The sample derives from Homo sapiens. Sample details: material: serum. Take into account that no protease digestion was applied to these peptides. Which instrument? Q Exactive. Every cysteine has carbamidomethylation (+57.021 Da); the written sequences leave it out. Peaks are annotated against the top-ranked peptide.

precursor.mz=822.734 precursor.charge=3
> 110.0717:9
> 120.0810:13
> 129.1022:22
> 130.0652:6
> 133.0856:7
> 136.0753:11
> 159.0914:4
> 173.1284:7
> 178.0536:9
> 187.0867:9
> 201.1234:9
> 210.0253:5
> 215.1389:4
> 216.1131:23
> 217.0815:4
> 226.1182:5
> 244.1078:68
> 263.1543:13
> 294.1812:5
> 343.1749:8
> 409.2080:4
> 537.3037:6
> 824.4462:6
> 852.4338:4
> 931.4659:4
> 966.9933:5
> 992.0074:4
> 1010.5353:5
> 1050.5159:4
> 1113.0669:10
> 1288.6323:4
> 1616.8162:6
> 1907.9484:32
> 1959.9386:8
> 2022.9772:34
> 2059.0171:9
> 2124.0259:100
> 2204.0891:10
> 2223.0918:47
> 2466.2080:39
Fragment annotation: imm(F) = 120.08; imm(Y) = 136.08; imm(W) = 159.09; int. VT-CO = 173.13; int. VT = 201.12; a2 = 216.11; int. TD = 217.08; b2 = 244.11; y2 = 294.18; b3 = 343.17; y3 = 409.21; y4 = 537.30; y7 = 824.45; y14^2 = 852.43; y8 = 1010.54; y13 = 1616.82; y16 = 1907.95; y17 = 2022.98; y18 = 2124.03; y19 = 2223.09; precursor = 2466.21
Rank 1: GWVTDGFSSLKDYWSTVKDKF
Reliability: 99%
Mods: none | Chemical formula: C116H164N26O34 | Monoisotopic mass: 2465.1903 Da | Intensity explained: 75% | Bonds covered: 11 of 20 | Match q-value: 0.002 | Taxon: Homo sapiens | Observed mass: 2465.180 Da | Residues the ladder does not order: G1-W2, G6-F7, S9-Y13, S15-V17, K20-F21